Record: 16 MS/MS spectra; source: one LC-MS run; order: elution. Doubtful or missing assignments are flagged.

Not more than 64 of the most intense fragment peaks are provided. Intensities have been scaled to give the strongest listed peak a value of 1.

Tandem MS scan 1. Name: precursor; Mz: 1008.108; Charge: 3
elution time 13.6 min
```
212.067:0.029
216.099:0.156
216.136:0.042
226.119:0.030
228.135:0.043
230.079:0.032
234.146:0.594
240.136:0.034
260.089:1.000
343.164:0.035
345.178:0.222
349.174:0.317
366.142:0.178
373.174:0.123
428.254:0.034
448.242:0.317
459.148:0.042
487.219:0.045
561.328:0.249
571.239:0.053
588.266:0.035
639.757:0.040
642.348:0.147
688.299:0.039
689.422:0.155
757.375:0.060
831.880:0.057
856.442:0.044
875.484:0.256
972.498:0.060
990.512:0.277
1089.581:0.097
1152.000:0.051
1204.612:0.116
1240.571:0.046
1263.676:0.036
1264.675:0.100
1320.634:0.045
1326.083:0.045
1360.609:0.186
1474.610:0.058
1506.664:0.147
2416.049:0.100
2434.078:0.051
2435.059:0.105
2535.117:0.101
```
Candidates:
#1 SGDINTNDDKNNADNNDDVDGEKIVDSK at M+1: highly likely, 95%
What each peak is: NT internal 216.099, y2-H2O 216.136, IN internal 228.135, ND internal 230.079, y2 234.146, b3 260.089, DIN internal 343.164, a4 345.178, y3 349.174, b4 373.174, GEKI internal 428.254, y4 448.242, DNND internal 459.148, b5 487.219, y5 561.328, b6-NH3 571.239, b6 588.266, y6 689.422, y15++ 831.880, y8 875.484, y9-H2O 972.498, y9 990.512, y10 1089.581, y21-NH3++ 1152.000, y11 1204.612, b14 1474.610, y22-H2O 2416.049, y22 2434.078, y23 2535.117

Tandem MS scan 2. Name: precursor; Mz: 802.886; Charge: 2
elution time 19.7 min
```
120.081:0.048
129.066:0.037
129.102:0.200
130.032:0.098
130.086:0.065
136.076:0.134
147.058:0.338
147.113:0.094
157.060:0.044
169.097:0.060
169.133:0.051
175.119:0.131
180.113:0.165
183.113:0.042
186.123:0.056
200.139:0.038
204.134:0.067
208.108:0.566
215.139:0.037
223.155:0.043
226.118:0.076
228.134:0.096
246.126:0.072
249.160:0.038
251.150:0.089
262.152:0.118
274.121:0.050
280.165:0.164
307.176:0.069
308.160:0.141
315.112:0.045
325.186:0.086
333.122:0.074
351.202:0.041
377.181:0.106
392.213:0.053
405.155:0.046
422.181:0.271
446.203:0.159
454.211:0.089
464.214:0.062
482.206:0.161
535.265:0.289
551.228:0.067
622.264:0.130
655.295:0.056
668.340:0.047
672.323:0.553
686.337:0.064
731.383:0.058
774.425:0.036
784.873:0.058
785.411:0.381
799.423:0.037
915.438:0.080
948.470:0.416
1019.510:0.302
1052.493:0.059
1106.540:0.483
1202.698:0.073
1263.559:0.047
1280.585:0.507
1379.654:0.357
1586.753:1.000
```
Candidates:
#1 QPVC(+71.04)SAYLHLC(+57.02)SR: highly likely, 90%
What each peak is: imm. Y 136.076, y1 175.119, b2-H2O 208.108, LH-CO internal 223.155, b2 226.118, VC(+71.04)-CO internal 246.126, LH internal 251.150, y2 262.152, VC(+71.04) internal 274.121, b3-H2O 307.176, b3-NH3 308.160, C(+71.04)SA-H2O internal 315.112, b3 325.186, C(+71.04)SA internal 333.122, y3-NH3 405.155, y3 422.181, b4-NH3 482.206, y4 535.265, y5-NH3 655.295, y5 672.323, y6 785.411, b8-H2O 915.438, y7 948.470, y8 1019.510, b9-H2O 1052.493, y9 1106.540, y10-NH3 1263.559, y10 1280.585, y11 1379.654

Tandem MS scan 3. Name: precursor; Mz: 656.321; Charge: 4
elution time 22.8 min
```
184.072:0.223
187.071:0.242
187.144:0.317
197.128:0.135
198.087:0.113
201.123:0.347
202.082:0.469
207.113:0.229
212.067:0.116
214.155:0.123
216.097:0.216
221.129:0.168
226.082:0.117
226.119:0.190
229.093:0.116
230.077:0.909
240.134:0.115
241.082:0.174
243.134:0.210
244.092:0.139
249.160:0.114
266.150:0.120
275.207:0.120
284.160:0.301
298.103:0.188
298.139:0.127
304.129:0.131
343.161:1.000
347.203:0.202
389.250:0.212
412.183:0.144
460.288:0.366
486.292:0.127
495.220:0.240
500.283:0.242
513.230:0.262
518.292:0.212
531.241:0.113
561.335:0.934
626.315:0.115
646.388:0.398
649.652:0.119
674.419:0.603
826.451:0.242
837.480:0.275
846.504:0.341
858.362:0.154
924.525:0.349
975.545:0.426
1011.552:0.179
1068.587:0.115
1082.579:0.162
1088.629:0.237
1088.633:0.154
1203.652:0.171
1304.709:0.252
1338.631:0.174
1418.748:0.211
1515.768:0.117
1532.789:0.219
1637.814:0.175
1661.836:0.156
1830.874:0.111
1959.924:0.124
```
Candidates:
#1 NDISTIEGEENNTDIESIKENKK at M+2: almost certain, 98%
What each peak is: EG internal 187.071, NT-H2O internal 198.087, IS internal 201.123, a2 202.082, b2-H2O 212.067, NT internal 216.097, EN-H2O internal 226.082, NN internal 229.093, b2 230.077, IE internal 243.134, EN internal 244.092, y2 275.207, b3 343.161, y3 389.250, b4-H2O 412.183, y4-H2O 500.283, b5-H2O 513.230, y4 518.292, b5 531.241, b6-H2O 626.315, y5 646.388, y7 846.504, y8 975.545, y9 1088.629, y10 1203.652, y11 1304.709, y12 1418.748, y13-NH3 1515.768, y13 1532.789, y14 1661.836, y16-NH3 1830.874, y17-NH3 1959.924

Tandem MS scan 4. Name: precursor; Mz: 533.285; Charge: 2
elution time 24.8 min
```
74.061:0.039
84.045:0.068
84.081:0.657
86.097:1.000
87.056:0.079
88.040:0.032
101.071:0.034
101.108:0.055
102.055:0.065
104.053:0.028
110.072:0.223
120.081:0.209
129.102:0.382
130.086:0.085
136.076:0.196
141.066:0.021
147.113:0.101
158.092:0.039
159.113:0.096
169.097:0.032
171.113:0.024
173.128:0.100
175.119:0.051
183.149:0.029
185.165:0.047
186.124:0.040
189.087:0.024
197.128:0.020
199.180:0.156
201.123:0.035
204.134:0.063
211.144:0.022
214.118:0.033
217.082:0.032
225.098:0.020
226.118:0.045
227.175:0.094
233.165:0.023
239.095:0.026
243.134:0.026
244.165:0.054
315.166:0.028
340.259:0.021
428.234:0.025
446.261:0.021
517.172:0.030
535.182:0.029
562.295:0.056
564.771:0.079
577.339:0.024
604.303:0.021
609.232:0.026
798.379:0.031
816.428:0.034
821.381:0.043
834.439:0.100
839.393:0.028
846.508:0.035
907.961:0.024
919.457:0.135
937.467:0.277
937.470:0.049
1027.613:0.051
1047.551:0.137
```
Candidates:
#1 LILVGDGGVGK with a calcium ion in place of two protons (+37.947 Da) (unlocalised): less likely, 35%
What each peak is: imm. K-NH3 84.081, imm. L/I 86.097, imm. K 101.108, y1-H2O 129.102, y1-NH3 130.086, y1 147.113, y2-H2O 186.124, a2 199.180, y2 204.134, GGV internal 214.118, b2 227.175, b3 340.259, y7-H2O 609.232, y9-H2O 821.381, y9 839.393, b10 919.457

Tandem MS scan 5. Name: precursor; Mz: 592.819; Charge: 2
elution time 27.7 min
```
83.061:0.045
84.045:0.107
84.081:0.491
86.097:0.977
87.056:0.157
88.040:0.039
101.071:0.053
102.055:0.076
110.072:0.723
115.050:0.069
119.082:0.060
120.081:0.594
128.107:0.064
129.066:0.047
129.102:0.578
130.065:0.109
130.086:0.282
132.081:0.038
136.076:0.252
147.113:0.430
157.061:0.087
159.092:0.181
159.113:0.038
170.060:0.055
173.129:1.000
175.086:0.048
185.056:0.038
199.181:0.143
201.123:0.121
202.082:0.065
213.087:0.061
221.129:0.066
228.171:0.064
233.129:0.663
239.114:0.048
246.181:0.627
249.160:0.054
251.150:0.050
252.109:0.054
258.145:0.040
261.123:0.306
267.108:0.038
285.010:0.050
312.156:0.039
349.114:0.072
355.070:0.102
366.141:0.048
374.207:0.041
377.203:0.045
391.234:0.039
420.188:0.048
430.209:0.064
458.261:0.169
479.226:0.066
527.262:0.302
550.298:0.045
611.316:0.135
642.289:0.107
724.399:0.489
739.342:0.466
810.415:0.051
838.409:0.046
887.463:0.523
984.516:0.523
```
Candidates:
#1 SIPYIH(+15.99)PDVK: more likely than not, 75%
What each peak is: imm. K-NH3 84.081, imm. L/I 86.097, imm. D 88.040, imm. H 110.072, y1-H2O 129.102, y1-NH3 130.086, imm. Y 136.076, y1 147.113, a2 173.129, b2 201.123, PD internal 213.087, y2-H2O 228.171, PY-CO internal 233.129, y2 246.181, PY internal 261.123, PDV internal 312.156, H(+15.99)PD internal 366.141, IPY internal 374.207, YIH(+15.99) internal 430.209, y4 458.261, IH(+15.99)PD internal 479.226, PYIH(+15.99) internal 527.262, y5 611.316, y6 724.399, PYIH(+15.99)PD internal 739.342, y7 887.463, y8 984.516

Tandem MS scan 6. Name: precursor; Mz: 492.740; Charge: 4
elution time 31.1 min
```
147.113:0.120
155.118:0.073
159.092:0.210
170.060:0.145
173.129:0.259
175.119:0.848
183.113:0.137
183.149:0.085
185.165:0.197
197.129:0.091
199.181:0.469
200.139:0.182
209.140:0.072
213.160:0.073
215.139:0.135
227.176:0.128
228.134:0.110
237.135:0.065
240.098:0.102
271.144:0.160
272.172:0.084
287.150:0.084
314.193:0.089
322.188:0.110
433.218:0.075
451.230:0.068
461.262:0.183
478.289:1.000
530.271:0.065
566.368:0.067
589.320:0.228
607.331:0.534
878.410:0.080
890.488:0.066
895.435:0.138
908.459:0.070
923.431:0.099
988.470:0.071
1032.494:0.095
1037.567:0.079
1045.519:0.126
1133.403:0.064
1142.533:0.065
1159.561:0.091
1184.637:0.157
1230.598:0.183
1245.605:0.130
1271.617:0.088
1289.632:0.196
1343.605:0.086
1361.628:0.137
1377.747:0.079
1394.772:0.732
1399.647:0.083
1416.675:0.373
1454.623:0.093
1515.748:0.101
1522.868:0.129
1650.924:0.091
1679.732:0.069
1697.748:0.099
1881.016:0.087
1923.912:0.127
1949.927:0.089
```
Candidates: unknown

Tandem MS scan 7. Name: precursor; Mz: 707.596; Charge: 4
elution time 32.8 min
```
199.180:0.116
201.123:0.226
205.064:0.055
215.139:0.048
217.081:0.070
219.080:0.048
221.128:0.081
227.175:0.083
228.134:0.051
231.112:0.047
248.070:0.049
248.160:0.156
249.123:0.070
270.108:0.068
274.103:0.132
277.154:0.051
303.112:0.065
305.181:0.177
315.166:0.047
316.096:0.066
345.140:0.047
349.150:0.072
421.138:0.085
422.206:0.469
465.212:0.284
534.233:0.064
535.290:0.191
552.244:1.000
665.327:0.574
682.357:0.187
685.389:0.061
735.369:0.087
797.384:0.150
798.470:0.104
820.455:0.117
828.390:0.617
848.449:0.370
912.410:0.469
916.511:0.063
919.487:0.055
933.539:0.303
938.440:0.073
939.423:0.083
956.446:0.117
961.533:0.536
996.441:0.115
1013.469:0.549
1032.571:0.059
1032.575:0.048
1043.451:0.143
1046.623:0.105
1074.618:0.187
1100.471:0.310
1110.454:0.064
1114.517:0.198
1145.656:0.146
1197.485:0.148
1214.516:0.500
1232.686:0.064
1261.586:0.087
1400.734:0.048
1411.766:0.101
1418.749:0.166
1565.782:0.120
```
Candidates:
#1 YGKKEELIIASEGM(+15.99)FTGQYISC(+57.02)GTK at M+1: almost certain, 99%
What each peak is: LI-CO internal 199.180, IS internal 201.123, GM(+15.99) internal 205.064, SE internal 217.081, FT-CO internal 221.128, LI internal 227.175, FT-H2O internal 231.112, SC(+57.02) internal 248.070, y2 248.160, FT internal 249.123, SEG internal 274.103, YI internal 277.154, y3 305.181, ASEG internal 345.140, GQY internal 349.150, SEGM(+15.99) internal 421.138, y4 465.212, y5-H2O 534.233, y5 552.244, y6 665.327, b6 735.369, a7 820.455, y7 828.390, b7 848.449, a8 933.539, y8-H2O 938.440, y8-NH3 939.423, y8 956.446, b8 961.533, y9-NH3 996.441, y9 1013.469, a9 1046.623, b9 1074.618, y10 1114.517, b10 1145.656, b11 1232.686, y11 1261.586, b13-H2O 1400.734, b13 1418.749, b14 1565.782

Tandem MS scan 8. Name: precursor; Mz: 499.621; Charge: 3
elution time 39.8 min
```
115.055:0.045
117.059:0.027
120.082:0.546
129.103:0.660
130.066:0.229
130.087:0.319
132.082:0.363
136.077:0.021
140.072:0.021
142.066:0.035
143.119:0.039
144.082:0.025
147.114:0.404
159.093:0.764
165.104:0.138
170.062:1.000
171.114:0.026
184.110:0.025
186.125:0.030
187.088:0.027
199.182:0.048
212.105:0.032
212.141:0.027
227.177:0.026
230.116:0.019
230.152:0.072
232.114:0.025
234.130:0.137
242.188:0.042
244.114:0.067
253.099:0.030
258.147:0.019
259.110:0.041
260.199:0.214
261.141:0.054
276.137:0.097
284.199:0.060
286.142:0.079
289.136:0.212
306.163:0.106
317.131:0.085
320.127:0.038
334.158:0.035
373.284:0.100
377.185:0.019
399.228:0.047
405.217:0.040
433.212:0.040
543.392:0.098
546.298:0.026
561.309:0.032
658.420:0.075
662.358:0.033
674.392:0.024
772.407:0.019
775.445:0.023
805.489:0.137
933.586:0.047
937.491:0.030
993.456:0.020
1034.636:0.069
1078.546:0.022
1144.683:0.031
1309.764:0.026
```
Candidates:
#1 WFQTKFDGILLK at M+1: highly likely, 90%
What each peak is: imm. F 120.082, y1-H2O 129.103, y1-NH3 130.087, GI-CO internal 143.119, y1 147.114, imm. W 159.093, GI internal 171.114, IL-CO internal 199.182, QT-H2O internal 212.105, TK-H2O internal 212.141, IL internal 227.177, QT internal 230.116, TK internal 230.152, y2-H2O 242.188, y2 260.199, FQ internal 276.137, GIL internal 284.199, DGI internal 286.142, a2 306.163, FDG internal 320.127, b2 334.158, y3 373.284, FQT internal 377.185, DGIL internal 399.228, FDGI internal 433.212, y5 543.392, y6 658.420, y7 805.489, y8 933.586, b8-NH3 993.456, y9 1034.636, y10-H2O 1144.683, y11 1309.764

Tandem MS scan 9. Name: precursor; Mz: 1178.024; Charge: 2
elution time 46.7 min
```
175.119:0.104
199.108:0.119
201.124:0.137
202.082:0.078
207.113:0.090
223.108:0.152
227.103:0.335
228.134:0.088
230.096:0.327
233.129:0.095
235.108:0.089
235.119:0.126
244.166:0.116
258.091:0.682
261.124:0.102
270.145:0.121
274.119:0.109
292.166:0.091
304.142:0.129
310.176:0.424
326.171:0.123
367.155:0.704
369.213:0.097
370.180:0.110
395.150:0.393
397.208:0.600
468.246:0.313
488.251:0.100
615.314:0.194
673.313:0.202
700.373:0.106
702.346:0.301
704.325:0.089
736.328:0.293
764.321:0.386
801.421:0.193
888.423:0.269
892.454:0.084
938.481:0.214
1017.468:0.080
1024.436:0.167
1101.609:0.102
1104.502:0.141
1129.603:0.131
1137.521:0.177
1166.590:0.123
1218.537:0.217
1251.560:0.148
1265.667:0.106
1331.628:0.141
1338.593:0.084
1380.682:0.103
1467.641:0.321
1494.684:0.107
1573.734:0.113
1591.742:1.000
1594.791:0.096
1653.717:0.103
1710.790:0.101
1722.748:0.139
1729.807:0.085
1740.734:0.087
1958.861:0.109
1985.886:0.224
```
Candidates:
#1 C(+39.99)LLPC(+57.02)HPYLNSEWSFASYK: about even, 40%
What each peak is: NS internal 202.082, SF-CO internal 207.113, LN internal 228.134, PC(+57.02)-CO internal 230.096, PY-CO internal 233.129, SF internal 235.108, HP internal 235.119, PC(+57.02) internal 258.091, PY internal 261.124, WS internal 274.119, y2-H2O 292.166, y2 310.176, b3 370.180, PC(+57.02)H internal 395.150, y3 397.208, y4 468.246, PYLN internal 488.251, y5 615.314, y6 702.346, PYLNSE internal 704.325, a6 736.328, b6 764.321, y7 888.423, y8 1017.468, b8 1024.436, y9 1104.502, b9 1137.521, y10 1218.537, b10 1251.560, y11 1331.628, b11 1338.593, b12 1467.641, y12 1494.684, y13-H2O 1573.734, y13 1591.742, b13 1653.717, y14-H2O 1710.790, b14-H2O 1722.748, b16 1958.861, y16 1985.886

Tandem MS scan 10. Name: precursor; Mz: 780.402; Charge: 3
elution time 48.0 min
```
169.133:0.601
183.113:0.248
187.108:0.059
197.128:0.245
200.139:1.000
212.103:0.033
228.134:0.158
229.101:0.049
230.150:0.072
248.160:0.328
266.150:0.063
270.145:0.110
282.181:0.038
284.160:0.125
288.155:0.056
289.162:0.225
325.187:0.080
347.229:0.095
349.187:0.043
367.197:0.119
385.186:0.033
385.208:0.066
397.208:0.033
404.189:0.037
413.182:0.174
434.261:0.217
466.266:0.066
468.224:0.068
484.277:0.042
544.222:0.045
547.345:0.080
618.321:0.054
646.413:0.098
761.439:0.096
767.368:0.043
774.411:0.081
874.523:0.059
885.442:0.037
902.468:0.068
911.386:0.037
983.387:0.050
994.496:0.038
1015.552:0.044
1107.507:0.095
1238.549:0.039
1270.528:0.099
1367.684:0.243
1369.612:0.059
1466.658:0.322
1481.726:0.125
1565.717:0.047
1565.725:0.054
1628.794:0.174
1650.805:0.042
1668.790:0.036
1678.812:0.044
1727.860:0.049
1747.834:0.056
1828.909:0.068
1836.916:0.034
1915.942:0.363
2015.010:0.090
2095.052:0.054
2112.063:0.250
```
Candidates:
#1 NLPVSTVFNPNEMIDVISVTK, carrying a sodium ion in place of a proton (+21.982 Da) at an undetermined site: highly likely, 90%
What each peak is: PV-CO internal 169.133, VS internal 187.108, PV internal 197.128, a2 200.139, NP internal 212.103, b2 228.134, y2-H2O 230.150, y2 248.160, PVS-H2O internal 266.150, VST-H2O internal 270.145, PVS internal 284.160, VST internal 288.155, b3 325.187, y3 347.229, PVST internal 385.208, y4 434.261, PVSTV internal 484.277, y5 547.345, y6 646.413, y7 761.439, y8 874.523, y12 1367.684, y13 1481.726, y14 1628.794, y15 1727.860, y16 1828.909, y17 1915.942, y18 2015.010, y19-NH3 2095.052, y19 2112.063

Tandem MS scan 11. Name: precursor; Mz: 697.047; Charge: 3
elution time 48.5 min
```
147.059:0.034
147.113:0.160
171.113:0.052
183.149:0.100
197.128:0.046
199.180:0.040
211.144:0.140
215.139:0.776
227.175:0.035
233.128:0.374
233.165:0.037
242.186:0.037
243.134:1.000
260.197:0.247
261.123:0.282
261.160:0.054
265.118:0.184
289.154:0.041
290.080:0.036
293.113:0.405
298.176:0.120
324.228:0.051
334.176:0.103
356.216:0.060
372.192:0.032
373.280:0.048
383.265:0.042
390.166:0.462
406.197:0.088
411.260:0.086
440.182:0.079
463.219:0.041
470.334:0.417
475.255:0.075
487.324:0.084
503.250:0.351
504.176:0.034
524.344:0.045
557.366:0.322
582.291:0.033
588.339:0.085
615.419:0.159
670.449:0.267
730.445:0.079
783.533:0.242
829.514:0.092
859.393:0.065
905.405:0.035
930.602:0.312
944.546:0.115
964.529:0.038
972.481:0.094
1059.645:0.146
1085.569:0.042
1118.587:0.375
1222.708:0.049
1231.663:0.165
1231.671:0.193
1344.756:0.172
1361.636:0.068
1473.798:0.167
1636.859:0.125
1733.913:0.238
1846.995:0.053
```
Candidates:
#1 LELPYELLC(+71.04)DVDKNLLK: highly likely, 90%
What each peak is: y1 147.113, LP-CO internal 183.149, LL-CO internal 199.180, LP internal 211.144, a2 215.139, LL internal 227.175, PY-CO internal 233.128, y2-H2O 242.186, b2 243.134, y2 260.197, PY internal 261.123, YE-CO internal 265.118, C(+71.04)D internal 290.080, YE internal 293.113, b3 356.216, y3 373.280, PYE internal 390.166, YEL internal 406.197, y4 487.324, ELPY internal 503.250, C(+71.04)DVD internal 504.176, y5 615.419, y6 730.445, y7 829.514, y8 944.546, y9 1118.587, y10 1231.671, y11 1344.756, y12 1473.798, y13 1636.859, y14 1733.913, y15 1846.995

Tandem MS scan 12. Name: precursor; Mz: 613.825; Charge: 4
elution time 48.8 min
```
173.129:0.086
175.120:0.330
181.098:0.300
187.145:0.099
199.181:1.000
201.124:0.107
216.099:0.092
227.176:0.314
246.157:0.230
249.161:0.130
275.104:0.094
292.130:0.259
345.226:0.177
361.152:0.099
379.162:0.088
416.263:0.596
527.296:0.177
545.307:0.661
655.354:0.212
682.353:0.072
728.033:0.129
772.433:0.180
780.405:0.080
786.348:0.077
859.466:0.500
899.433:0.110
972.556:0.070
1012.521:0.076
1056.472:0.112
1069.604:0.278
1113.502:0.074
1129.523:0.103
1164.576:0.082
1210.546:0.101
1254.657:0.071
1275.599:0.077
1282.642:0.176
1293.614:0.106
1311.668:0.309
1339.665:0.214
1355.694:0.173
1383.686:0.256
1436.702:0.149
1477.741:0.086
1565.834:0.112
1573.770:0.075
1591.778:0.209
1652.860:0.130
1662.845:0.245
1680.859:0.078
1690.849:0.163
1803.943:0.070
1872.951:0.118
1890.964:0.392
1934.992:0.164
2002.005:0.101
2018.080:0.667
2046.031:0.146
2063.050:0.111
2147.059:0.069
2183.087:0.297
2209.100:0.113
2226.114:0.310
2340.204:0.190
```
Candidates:
#1 LLYQSLVNAIETPISVQEAVAR with a calcium ion in place of two protons (+37.947 Da); the site is not settled: highly likely, 90%
What each peak is: SL-CO internal 173.129, y1 175.120, a2 199.181, SL internal 201.124, QS internal 216.099, b2 227.176, y2 246.157, YQ internal 292.130, y3 345.226, YQS-H2O internal 361.152, YQS internal 379.162, y4 416.263, y5-H2O 527.296, y5 545.307, y6-H2O 655.354, y7 772.433, y8 859.466, y9 972.556, y10 1069.604, b11 1282.642, a12 1355.694, b12 1383.686, a15 1652.860, b15-H2O 1662.845, b15 1680.859, b17-NH3 1890.964, y18 1934.992, y19-NH3 2046.031, y19 2063.050, y20-NH3 2209.100, y20 2226.114

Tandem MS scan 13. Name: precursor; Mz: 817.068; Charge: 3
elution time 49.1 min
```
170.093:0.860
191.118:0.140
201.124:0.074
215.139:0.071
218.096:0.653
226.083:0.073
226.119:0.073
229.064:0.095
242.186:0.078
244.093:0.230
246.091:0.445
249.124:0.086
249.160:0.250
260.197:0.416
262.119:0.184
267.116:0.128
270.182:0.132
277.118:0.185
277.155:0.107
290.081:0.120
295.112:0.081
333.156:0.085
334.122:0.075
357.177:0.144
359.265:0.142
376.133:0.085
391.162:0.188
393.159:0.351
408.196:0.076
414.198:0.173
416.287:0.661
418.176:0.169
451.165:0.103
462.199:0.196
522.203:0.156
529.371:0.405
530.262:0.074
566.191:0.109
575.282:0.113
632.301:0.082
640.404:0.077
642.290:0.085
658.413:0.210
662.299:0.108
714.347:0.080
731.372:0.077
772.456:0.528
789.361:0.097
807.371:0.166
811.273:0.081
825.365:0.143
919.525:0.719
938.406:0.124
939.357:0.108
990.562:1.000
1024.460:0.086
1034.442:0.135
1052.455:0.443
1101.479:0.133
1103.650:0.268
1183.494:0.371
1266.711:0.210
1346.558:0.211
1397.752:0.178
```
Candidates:
#1 NMFEC(+71.04)DKLMYIAFNEIGVLK: more likely than not, 70%
What each peak is: a2 218.096, NE-H2O internal 226.083, b2-NH3 229.064, y2-H2O 242.186, NE internal 244.093, b2 246.091, FE-CO internal 249.124, YI-CO internal 249.160, y2 260.197, FN internal 262.119, MY-CO internal 267.116, IGV internal 270.182, FE internal 277.118, YI internal 277.155, C(+71.04)D internal 290.081, MY internal 295.112, AFN internal 333.156, NEI internal 357.177, y3 359.265, b3-NH3 376.133, FNE internal 391.162, b3 393.159, LMY internal 408.196, NEIG internal 414.198, y4 416.287, C(+71.04)DK internal 418.176, FEC(+71.04) internal 451.165, AFNE internal 462.199, b4 522.203, y5 529.371, FEC(+71.04)D internal 566.191, y6-H2O 640.404, y6 658.413, y7 772.456, b6 811.273, y8 919.525, y9 990.562, a8 1024.460, b8-H2O 1034.442, b8 1052.455, y10 1103.650, b9 1183.494, y11 1266.711, b10 1346.558, y12 1397.752

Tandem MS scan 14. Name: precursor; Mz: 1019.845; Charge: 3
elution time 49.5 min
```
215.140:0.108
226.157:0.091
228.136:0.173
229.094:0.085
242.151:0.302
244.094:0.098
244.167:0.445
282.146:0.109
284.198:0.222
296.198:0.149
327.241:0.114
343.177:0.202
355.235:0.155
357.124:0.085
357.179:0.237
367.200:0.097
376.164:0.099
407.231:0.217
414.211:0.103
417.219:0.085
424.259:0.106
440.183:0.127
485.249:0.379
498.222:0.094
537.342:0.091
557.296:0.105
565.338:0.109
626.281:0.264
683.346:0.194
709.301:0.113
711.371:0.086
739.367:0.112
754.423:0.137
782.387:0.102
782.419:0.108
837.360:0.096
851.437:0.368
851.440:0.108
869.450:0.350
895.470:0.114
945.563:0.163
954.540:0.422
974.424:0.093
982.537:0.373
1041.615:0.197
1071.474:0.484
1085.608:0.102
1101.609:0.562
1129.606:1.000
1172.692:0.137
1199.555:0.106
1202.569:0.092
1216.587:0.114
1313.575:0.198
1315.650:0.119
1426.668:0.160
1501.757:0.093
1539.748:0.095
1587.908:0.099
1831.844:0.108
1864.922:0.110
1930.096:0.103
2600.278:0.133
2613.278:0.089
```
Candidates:
#1 LGLALNYSVFFYEILNQPHQAC(+57.02)EMAK at M+1: highly likely, 85%
What each peak is: b3 284.198, a4 327.241, b4 355.235, b6-NH3 565.338, y6 709.301, y7 837.360, y8 974.424, y9 1071.474, y11 1313.575, y12 1426.668, y13 1539.748, y15 1831.844

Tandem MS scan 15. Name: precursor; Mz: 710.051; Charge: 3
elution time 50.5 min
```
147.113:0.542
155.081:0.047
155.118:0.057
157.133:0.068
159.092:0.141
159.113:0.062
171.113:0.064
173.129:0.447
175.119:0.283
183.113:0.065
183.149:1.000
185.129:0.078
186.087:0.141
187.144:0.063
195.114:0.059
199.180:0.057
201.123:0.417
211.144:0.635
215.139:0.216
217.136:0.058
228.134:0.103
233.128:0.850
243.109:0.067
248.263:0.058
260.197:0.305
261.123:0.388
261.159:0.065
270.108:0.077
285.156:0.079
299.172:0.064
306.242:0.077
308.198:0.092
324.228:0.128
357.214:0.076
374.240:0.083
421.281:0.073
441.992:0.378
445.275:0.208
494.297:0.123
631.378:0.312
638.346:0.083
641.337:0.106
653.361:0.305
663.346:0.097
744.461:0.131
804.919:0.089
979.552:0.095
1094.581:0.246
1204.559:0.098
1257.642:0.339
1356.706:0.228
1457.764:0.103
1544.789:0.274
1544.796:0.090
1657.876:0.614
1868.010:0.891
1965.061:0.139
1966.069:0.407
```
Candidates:
#1 YPPILSTVYDNVISVANLK plus a sodium ion in place of a proton (+21.982 Da), site not determined: highly likely, 90%
What each peak is: y1 147.113, VA internal 171.113, LS-CO internal 173.129, LS-H2O internal 183.113, PI-CO internal 183.149, AN internal 186.087, PP internal 195.114, LS internal 201.123, PI internal 211.144, NL internal 228.134, a2 233.128, y2 260.197, b2 261.123, VAN internal 285.156, ANL internal 299.172, PPI internal 308.198, PIL internal 324.228, y3-NH3 357.214, y3 374.240, PPIL internal 421.281, y4 445.275, y6 631.378, b6-H2O 653.361, y7 744.461, y10 1094.581, y11 1257.642, y12 1356.706, y13 1457.764, y14 1544.796, y15 1657.876, y17 1868.010, y18 1965.061

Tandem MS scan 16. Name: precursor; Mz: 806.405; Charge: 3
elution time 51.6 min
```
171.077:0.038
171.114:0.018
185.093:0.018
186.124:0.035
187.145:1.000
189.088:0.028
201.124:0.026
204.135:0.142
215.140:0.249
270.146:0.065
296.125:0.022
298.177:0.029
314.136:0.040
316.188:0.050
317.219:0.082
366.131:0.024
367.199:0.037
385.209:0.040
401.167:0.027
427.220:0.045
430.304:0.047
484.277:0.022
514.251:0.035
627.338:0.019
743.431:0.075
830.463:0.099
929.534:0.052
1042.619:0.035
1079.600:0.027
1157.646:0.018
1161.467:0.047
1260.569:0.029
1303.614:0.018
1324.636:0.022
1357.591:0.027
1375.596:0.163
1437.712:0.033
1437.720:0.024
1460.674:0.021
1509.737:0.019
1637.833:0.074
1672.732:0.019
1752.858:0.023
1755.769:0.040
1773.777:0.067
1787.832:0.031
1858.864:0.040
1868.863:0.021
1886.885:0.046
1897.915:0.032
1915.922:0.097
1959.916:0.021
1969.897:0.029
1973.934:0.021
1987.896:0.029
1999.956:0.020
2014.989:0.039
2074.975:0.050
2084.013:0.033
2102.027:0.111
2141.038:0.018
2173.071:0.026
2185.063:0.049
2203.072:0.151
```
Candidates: unidentified

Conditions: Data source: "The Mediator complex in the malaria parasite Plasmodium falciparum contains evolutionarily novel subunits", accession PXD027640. Species of origin: Plasmodium falciparum 3D7. The study asks whether Plasmodium falciparum has a Mediator complex. It identifies interaction partners of the conserved Mediator subunit PfMed31 by co-immunoprecipitation of HA-tagged PfMed31 from parasites, followed by mass spectrometry. Only one pull-down run is deposited. Sample conditions: strain: 3D7; genotype: PfMed31 HA-tagged; treatment: bait: PfMed31-HA. The enzyme used for digestion was trypsin. Note that the instrument was Q Exactive.